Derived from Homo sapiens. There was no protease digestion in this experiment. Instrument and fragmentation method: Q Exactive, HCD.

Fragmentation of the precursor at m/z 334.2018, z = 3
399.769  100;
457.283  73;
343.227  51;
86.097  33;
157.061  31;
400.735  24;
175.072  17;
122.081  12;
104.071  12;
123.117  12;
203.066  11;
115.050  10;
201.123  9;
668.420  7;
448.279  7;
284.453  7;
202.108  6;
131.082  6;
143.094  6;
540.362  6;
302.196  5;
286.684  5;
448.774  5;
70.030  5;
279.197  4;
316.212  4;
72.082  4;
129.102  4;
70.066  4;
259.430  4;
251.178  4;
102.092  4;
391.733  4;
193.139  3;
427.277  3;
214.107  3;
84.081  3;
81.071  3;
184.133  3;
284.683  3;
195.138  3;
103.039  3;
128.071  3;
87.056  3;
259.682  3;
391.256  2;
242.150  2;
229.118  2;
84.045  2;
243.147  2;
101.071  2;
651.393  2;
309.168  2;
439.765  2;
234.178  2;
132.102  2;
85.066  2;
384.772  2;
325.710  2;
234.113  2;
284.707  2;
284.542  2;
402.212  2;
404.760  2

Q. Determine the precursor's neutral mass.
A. 999.584 Da, calculated as (m/z − 1.00728) × 3.

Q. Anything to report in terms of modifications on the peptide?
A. No, nothing to report.

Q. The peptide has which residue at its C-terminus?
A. Leucine or isoleucine (L/I).

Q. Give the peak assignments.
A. 84.045 immonium Q-NH3, 86.097 immonium L/I, 101.071 immonium Q, 132.102 y1+, 175.072 a2+, 201.123 int DI-CO, 203.066 b2+, 229.118 int DI, 242.150 int IQ, 279.197 y4++, 343.227 y5++, 391.256 y6-NH3++, 399.769 y6++, 427.277 y3-NH3+, 448.279 y7-H2O++, 457.283 y7++, 540.362 y4-NH3+, 668.420 y5-NH3+

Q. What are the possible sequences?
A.
1) SDIQIRRL: firm

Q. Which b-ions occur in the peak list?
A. b2.

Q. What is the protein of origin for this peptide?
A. C-1-tetrahydrofolate synthase, cytoplasmic (MTHFD1, P11586), residues 490 to 497.

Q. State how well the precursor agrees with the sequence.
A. The computed m/z is 334.2015; the error is therefore +1.0 ppm.